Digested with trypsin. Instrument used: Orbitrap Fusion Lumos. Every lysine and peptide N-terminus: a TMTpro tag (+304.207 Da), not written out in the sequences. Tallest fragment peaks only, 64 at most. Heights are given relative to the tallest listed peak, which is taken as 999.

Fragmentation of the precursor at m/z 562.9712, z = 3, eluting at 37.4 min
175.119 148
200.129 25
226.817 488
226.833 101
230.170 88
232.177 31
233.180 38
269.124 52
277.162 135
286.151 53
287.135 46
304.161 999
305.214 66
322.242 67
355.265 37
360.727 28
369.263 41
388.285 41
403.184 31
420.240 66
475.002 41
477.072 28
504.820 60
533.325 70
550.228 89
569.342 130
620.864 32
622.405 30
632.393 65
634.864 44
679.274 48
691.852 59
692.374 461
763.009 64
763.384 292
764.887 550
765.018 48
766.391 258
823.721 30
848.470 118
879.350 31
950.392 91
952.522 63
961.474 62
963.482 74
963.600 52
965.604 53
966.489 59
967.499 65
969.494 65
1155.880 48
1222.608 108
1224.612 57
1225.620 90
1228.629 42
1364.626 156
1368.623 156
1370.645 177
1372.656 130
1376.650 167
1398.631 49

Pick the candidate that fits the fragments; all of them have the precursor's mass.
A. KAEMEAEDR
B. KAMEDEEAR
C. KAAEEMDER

C - KAAEEMDER.

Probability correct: 99%
Ions assigned:
y2	304.161
b7^2	692.374
y1	175.119
b5^2	569.342
y8	950.392
y4	550.228
cleaved tag	305.214
b4^2	504.820
y2-H2O	286.151
y5	679.274
y2-NH3	287.135
b6^2	634.864
b1^2	369.263
y7	879.350